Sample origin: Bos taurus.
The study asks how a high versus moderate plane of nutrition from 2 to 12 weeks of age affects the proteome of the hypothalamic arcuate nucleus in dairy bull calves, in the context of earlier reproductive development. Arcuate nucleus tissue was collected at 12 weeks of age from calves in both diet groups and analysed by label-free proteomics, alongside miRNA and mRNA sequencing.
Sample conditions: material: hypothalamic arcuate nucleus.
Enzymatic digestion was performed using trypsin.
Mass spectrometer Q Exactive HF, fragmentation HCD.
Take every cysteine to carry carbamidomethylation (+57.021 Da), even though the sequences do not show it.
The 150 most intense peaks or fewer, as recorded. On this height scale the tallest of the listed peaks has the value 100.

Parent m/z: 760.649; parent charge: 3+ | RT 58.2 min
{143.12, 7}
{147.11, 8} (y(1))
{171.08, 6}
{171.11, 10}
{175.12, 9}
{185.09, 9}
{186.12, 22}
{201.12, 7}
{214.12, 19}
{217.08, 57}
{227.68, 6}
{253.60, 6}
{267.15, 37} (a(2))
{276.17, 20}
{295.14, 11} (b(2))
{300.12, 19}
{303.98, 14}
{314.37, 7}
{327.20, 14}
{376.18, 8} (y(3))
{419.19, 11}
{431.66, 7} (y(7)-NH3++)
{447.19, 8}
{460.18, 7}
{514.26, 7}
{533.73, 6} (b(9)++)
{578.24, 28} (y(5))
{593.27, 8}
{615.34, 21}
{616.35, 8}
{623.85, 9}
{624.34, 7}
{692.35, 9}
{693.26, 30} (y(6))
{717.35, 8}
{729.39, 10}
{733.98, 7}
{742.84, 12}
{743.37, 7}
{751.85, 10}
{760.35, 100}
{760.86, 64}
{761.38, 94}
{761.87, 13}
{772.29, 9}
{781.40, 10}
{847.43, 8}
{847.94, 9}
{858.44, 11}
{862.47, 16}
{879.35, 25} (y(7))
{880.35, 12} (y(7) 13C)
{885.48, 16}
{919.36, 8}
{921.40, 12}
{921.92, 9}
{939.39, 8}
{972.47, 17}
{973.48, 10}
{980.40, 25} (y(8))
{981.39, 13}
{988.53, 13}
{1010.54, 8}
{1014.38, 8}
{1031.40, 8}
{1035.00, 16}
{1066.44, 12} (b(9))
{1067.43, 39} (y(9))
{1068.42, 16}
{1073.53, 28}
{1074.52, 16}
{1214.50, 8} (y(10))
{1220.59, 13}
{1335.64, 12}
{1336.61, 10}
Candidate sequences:
- FFTSHNGM(+15.99)QFSTWDSDNDK - firm, 99%
PTMs: oxidation on M8 | Monoisotopic mass: 2278.9226 Da | Share of listed intensity explained: 21% | Taxon: Bos taurus | Order taken from the database: T3-Q9, S15-D16, N17-D18
Another precursor seems to contribute: SPDFTNENPLETR (2+), giving 175.12 y(1), 185.09 b(2), 276.17 y(2), 300.12 b(3), 447.19 b(4), 615.34 y(5), 729.39 y(6), 858.44 y(7), 972.47 y(8), 1073.53 y(9), 1220.59 y(10)